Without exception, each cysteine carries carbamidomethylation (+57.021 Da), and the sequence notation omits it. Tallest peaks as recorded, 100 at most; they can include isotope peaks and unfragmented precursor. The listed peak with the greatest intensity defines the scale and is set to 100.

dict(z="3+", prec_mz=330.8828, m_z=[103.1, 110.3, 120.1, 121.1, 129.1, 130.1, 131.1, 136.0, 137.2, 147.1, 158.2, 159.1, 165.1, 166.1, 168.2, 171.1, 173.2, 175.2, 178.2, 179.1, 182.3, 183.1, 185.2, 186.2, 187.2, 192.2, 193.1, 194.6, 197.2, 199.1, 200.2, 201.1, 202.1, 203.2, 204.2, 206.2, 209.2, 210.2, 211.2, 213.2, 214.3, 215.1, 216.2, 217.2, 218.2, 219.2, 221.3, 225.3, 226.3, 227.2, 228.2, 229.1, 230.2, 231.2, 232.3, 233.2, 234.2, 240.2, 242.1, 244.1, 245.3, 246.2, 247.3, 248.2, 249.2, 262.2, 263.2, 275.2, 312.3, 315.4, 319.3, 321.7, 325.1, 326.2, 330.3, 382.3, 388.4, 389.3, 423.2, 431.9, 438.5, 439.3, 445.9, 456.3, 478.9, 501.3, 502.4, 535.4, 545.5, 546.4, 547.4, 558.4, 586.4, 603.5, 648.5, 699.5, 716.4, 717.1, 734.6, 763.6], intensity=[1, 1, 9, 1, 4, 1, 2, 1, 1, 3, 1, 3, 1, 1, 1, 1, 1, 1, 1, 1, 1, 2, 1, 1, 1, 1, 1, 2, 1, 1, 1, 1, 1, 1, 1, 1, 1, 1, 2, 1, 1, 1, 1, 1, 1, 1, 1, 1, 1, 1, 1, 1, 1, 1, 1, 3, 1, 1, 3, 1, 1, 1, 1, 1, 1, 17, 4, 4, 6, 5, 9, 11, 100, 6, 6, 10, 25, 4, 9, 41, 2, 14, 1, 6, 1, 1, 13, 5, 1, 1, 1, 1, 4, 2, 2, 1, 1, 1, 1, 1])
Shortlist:
1. KVDLFLKK (confidence 99%)
Mods: none | Molecular formula: C48H83N11O11 | Monoisotopic mass: 989.6274 Da | Share of listed intensity explained: 34% | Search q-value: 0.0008 | Protein match: Uncharacterized protein (NWMN_0376, A0A0H3KAU7) | Observed mass: 989.627 Da | Residues the ladder does not order: D3-L4
Annotation: imm(F) at 120.1, y1 at 147.1, b2-NH3 at 211.2, y2 at 275.2, y6^2 at 382.3, y3 at 388.4, y3 13C at 389.3, y7^2 at 431.9, b4-NH3 at 439.3, b4 at 456.3, y4 at 535.4, b5-NH3 at 586.4, b5 at 603.5

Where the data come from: The biological material was derived from Staphylococcus aureus subsp. aureus str. Newman. Sample conditions: strain: Newman; material: cells; medium: chemically defined medium without methionine; treatment: methionine addition after methionine deprivation; dose: 10 mM methionine. The digestion used trypsin. Expect fragment mass errors of up to 0.5 m/z.